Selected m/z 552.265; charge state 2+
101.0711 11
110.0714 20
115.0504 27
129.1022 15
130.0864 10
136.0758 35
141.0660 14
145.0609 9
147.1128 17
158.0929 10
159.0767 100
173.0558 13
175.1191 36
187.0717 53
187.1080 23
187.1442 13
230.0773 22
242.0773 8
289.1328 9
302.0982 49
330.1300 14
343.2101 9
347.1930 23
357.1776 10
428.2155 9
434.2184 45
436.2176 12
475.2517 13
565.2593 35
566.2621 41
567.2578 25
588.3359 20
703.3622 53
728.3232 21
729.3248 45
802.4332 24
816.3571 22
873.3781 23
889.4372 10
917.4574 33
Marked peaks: 347.1930 [y4], 588.3359 [y7], 703.3622 [y8], 802.4332 [y9], 917.4574 [y10], 187.0717 [b2], 302.0982 [b3], 187.1080 [y2-H2O], 159.0767 [a2], 330.1300 [internal DVD], 357.1776 [internal DGAL]
Assignment: DADVDGALAASV
Reliability: 65%

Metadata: Protease for the digest: trypsin. Acquired with HCD fragmentation.